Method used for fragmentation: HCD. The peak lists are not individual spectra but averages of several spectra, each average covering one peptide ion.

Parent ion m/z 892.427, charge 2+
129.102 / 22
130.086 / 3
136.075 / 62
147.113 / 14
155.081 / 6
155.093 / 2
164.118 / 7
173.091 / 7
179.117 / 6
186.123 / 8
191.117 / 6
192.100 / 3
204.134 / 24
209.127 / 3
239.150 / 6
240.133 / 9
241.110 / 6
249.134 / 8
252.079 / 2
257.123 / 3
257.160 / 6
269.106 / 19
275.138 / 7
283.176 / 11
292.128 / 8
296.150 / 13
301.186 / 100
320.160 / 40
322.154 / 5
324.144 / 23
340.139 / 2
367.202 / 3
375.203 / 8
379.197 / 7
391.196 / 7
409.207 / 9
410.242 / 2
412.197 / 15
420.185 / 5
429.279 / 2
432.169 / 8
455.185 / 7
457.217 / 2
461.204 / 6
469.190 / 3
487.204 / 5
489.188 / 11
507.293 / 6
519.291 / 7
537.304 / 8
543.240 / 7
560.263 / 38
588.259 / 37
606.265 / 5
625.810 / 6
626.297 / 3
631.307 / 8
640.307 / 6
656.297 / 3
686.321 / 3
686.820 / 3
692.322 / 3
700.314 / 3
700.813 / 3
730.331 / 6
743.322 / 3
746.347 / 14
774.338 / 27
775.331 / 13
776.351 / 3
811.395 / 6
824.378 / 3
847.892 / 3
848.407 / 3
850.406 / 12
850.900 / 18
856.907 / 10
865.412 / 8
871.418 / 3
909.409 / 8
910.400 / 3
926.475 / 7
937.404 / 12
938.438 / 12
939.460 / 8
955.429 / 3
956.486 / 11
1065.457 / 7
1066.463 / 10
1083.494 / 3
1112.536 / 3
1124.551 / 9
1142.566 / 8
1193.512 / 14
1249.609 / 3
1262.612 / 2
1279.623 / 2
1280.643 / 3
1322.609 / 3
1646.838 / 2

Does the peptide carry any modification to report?
Yes, the peptide has a hexose on K10.

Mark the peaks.
| m/z | ion |
|---|---|
| 147.113 | y1 |
| 204.134 | y2 |
| 301.186 | y3 |
| 320.160 | b3 |
| 588.259 | b5 |
| 774.338 | b6 |
| 937.404 | b7 |
| 1065.457 | b8 |
| 1193.512 | b9 |
| 130.086 | y1-NH3 |
| 186.123 | y2-H2O |
| 283.176 | y3-H2O |
| 129.102 | a2 |
| 560.263 | a5 |
| 746.347 | a6 |
| 909.409 | a7 |
| 420.185 | int YQQ |
| 432.169 | int YMH |
| 455.185 | int MHW |
| 487.204 | int HWY |
| 489.188 | int GYMH |
| 606.265 | int WYQQ |
| 136.075 | imm. Y |
| 775.331 | b6 13C |
| 910.400 | a7 13C |

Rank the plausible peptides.
VGYMHWYQQK(hex)PGK, 99%

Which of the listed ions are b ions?
b3, b5, b6, b7, b8 and b9.